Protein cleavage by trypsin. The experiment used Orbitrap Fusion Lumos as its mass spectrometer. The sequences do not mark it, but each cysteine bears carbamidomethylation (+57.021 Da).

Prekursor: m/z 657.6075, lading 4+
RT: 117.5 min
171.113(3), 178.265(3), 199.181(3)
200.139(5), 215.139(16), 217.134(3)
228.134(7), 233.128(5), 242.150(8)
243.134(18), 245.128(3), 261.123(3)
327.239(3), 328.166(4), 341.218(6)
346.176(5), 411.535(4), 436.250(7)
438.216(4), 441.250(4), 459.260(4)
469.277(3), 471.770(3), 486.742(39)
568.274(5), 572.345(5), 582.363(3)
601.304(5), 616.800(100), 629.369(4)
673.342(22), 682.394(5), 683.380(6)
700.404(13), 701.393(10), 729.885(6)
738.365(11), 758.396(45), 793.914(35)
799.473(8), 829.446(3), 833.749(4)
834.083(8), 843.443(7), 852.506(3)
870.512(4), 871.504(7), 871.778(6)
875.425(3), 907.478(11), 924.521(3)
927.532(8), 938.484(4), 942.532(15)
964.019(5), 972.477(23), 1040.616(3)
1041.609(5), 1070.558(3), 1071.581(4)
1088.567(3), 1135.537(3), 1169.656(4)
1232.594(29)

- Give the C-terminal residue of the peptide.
  That is arginine (R).

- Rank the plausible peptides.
  IEPFTILGAVAGLIPYPHHNQSPR
Reliability: 99%

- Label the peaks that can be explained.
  {"171.113": "internal-LG", "215.139": "a2", "217.134": "internal-PF-CO", "228.134": "internal-GAV", "233.128": "internal-PY-CO", "242.150": "internal-LGA", "243.134": "b2", "245.128": "internal-PF", "261.123": "internal-PY", "328.166": "internal-PFT-H2O", "341.218": "internal-LGAV", "346.176": "internal-PFT", "411.535": "y10+++", "438.216": "y7++", "459.260": "internal-PFTI", "486.742": "y8++", "568.274": "y9++", "572.345": "internal-PFTIL", "601.304": "y5", "616.800": "y10++", "629.369": "internal-PFTILG", "673.342": "y11++", "683.380": "b6-H2O", "701.393": "b6", "729.885": "y12++", "738.365": "y6", "758.396": "y13++", "793.914": "y14++", "843.443": "y15++", "875.425": "y7", "907.478": "y17++", "924.521": "b9-H2O", "942.532": "b9", "964.019": "y18++", "972.477": "y8", "1135.537": "y9", "1169.656": "b12", "1232.594": "y10"}

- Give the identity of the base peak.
  The signal at m/z 616.800 is annotated y10++: the last 10 residues (PYPHHNQSPR), charge 2+.

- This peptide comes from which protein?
  DNA-directed RNA polymerase III subunit RPC2 (RET1, P22276), residues 675 to 698.